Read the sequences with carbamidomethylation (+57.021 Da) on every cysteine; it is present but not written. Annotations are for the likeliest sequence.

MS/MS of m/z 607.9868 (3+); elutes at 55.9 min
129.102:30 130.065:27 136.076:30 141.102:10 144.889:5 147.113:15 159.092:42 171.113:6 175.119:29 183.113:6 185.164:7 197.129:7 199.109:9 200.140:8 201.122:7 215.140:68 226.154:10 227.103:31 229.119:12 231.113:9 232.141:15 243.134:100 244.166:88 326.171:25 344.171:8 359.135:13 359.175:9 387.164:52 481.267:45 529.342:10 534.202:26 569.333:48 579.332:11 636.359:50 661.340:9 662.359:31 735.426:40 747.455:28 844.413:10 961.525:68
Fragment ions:
mz,ion
175.119,y1 +R
232.141,y2 +G
579.332,y5 +PHI
636.359,y6 +G
735.426,y7 +V
961.525,y9 +PE
481.267,y9(2+)
243.134,b2 +LE
215.140,a2
171.113,internal IG
199.109,internal PE-28
201.122,internal EV-28
227.103,internal PE
229.119,internal EV
326.171,internal PEV
359.135,internal WDG
159.092,imm W
Interpretation: LEIWDGFPEVGPHIGR
Confidence: strong
Close rivals: none
Mods: none | Monoisotopic mass: 1820.9210 Da | Share of listed intensity explained: 54% | Bonds covered: 7 of 15 | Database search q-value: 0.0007 | Source protein: Neuropilin-1 (Nrp1, P97333) | Location: 211-226 | Neutral mass: 1820.939 Da

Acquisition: Sample: Mus musculus. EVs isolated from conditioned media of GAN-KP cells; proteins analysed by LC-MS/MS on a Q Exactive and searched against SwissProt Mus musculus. enzyme=trypsin. Run on Q Exactive.